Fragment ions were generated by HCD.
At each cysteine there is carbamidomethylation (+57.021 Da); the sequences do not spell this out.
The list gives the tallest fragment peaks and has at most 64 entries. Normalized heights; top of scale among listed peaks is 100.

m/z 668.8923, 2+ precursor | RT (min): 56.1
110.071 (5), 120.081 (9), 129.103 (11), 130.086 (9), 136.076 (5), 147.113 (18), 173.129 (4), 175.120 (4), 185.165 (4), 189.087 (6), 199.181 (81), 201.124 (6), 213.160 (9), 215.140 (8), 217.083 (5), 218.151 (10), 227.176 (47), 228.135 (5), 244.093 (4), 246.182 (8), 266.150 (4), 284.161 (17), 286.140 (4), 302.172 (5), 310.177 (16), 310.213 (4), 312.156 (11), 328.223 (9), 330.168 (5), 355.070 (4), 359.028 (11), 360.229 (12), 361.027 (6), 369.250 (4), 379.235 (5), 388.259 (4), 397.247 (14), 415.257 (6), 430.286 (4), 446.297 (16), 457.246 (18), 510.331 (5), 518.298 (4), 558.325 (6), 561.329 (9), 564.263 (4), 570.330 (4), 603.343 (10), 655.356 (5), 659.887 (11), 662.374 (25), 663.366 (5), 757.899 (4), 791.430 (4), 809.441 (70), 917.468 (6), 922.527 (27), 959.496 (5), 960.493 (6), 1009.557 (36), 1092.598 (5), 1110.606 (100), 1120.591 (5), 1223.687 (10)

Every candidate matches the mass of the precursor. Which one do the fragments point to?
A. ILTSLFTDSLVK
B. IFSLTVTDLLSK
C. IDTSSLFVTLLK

Which one? A, ILTSLFTDSLVK. Counting the matched b and y ions gives 13 for A, 2 for B and 3 for C.

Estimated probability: 0.99
Ion assignments: 147.113 y1 | 246.182 y2 | 446.297 y4 | 561.329 y5 | 662.374 y6 | 809.441 y7 | 922.527 y8 | 1009.557 y9 | 1110.606 y10 | 1223.687 y11 | 227.176 b2 | 328.223 b3 | 415.257 b4 | 129.103 y1-18 | 130.086 y1-17 | 791.430 y7-18 | 1092.598 y10-18 | 603.343 y11-18^2 | 310.213 b3-18 | 397.247 b4-18 | 510.331 b5-18 | 199.181 a2 | 659.887 prec-18^2 | 173.129 int. SL-28 | 185.165 int. LV-28 | 189.087 int. TS | 201.124 int. SL | 213.160 int. LV | 215.140 int. LT | 217.083 int. TD | 284.161 int. LTS-18 | 302.172 int. LTS | 120.081 imm. F